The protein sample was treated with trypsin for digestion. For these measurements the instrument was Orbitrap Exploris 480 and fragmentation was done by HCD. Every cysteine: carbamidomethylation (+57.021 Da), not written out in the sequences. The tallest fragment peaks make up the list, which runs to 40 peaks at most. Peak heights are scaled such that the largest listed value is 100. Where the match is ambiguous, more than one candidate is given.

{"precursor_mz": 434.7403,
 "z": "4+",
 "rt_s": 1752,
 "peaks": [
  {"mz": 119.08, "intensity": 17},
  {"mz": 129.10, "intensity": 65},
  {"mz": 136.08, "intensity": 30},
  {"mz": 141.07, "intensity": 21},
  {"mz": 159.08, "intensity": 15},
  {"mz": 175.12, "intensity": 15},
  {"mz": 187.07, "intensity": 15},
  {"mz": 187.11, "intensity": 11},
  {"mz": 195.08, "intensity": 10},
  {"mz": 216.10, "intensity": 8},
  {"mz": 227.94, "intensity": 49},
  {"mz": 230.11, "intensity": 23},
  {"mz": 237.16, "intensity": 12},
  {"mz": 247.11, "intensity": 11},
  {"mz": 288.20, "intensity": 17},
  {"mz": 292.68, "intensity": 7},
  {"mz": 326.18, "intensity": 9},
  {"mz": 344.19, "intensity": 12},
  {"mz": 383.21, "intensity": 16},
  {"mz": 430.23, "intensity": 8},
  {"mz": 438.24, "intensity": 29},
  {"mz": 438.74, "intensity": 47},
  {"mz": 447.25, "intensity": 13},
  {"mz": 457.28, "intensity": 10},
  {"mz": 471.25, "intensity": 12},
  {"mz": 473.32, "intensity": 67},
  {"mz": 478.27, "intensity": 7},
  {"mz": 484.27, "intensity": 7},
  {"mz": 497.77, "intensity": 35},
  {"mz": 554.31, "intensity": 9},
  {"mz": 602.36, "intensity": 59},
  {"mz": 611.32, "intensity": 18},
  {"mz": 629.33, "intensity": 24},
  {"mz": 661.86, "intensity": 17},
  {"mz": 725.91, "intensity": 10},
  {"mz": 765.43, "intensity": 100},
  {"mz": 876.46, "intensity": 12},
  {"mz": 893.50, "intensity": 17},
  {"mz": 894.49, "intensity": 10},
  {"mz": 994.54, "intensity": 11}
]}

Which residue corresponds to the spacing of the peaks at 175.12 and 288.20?
Gap: 113.08 | Match: leucine or isoleucine (L/I) | Residue mass: 113.08

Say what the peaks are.
175.12 [y1], 288.20 [y2], 473.32 [y4], 237.16 [y4^2], 602.36 [y5], 765.43 [y6], 383.21 [y6^2], 893.50 [y7], 447.25 [y7^2], 994.54 [y8], 497.77 [y8^2], 554.31 [y9^2], 661.86 [y12^2], 725.91 [y13^2], 484.27 [y13^3], 187.07 [b2], 629.33 [b7], 292.68 [y5-18^2], 876.46 [y7-17], 438.24 [y7-18^2], 438.74 [y7-17^2], 611.32 [b7-18], 159.08 [a2], 430.23 [prec-18^4], 216.10 [internal-GGT], 230.11 [internal-TQ], 344.19 [internal-KGGT], 136.08 [immonium Y]

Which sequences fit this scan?
ADVKGGTLTQYEGKLR
Chance of being right: 99%
Competing matches: none in contention

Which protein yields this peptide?
UTP--glucose-1-phosphate uridylyltransferase (Ugp2, Q91ZJ5, Mus musculus), residues 288 to 303 (other genes whose proteins hold it: 1).

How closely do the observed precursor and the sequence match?
The theoretical m/z is 434.7389, which gives an error of +3.2 ppm.

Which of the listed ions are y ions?
y1, y2, y4, y5, y6, y7, y8, y9, y12 and y13.